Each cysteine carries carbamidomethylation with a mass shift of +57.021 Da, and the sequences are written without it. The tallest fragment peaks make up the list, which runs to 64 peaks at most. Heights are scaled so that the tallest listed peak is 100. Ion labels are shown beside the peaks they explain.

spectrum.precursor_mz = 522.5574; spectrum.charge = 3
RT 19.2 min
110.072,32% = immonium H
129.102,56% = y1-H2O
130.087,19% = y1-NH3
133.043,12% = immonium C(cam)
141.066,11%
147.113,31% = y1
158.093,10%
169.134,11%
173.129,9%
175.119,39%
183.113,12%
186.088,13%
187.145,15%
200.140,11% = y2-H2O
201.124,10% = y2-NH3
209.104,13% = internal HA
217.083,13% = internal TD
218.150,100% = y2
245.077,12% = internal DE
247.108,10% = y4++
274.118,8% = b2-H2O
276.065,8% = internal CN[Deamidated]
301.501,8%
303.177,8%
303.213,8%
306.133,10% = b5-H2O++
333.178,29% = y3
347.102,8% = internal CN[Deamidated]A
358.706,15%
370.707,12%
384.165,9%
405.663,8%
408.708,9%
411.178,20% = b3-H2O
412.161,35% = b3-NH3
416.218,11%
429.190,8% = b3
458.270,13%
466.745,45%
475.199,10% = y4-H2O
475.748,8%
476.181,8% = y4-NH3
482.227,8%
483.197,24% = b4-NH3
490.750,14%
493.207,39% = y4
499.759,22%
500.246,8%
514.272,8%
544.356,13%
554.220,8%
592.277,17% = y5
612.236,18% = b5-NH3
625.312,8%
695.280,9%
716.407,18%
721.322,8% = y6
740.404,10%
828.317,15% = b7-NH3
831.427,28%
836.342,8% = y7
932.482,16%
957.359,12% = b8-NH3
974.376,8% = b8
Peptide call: QYHAETDEVCN[Deamidated]AK 99%
Mods: deamidation on N11
Precursor error: +2.5 ppm
Backbone bonds with an ion: 8 of 12
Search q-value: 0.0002
Neutral mass: 1564.650 Da
Order taken from the database: Q1-H3, A4-T6

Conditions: Species of origin: Streptomyces peucetius subsp. caesius. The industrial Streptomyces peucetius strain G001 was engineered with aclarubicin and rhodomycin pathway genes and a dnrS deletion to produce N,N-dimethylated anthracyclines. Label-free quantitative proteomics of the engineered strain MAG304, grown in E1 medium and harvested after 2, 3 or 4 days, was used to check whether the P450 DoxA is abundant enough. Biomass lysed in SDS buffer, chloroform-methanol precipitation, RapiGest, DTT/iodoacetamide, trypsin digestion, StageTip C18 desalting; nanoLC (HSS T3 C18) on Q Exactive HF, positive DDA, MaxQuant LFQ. Enzyme used for proteolysis: trypsin. Instrument used: Q Exactive HF. Fragmentation used: HCD.